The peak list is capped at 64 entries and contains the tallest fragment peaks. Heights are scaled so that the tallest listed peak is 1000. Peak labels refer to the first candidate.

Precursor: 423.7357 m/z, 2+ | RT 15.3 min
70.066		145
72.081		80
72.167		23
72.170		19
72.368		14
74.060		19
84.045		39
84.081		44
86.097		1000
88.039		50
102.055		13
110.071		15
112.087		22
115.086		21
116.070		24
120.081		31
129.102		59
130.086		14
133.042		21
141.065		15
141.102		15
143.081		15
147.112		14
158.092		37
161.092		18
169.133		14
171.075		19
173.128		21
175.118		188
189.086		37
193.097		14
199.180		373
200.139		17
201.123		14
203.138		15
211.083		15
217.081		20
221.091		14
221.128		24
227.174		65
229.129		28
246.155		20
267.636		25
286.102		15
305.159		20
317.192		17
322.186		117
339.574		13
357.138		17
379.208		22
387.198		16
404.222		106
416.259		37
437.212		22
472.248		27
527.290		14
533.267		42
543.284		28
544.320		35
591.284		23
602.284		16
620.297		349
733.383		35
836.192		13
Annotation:
84.045 imm E-H2O
86.097 imm L/I
102.055 imm E
112.087 imm R-NH3
115.086 AA-CO internal
143.081 AA internal
158.092 y1-NH3
173.128 LS-CO internal
175.118 y1
189.086 SE-CO internal
199.180 a2
201.123 LS internal
217.081 SE internal
227.174 b2
229.129 y2-NH3
246.155 y2
317.192 y3
387.198 y4-NH3
404.222 y4
533.267 y5
602.284 y6-H2O
620.297 y6
733.383 y7
Possible identities:
1) LLSESAAR - near certain, 99%
Modified residues: none
Chemical formula: C35H63N11O13
Theoretical neutral mass: 845.4607 Da
Error: -4.5 ppm
Cleavages seen: 7 of 7
Source protein: Endonuclease MutS2 (mutS, A0A0K2GA17)
Location: 414-421
Organism: Nitrospira moscoviensis
Neutral mass: 845.457 Da
Order not fixed by the main ion series: none

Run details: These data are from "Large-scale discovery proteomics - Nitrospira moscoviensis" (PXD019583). organism=Nitrospira moscoviensis. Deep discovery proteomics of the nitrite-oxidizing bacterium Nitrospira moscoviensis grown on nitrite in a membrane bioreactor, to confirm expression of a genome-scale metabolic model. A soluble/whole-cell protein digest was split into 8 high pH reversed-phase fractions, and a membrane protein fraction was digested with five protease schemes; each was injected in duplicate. Sample details: run type: fraction series; strain: M-1; genome: NZ_CP011801.1; material: cells; medium: NOB mineral salts medium with nitrite; setting: membrane bioreactor, steady state; extract: soluble protein fraction, high pH reversed-phase fractionated; fraction: high pH fraction 2. Proteolytic enzyme: trypsin. Acquisition instrument: Q Exactive.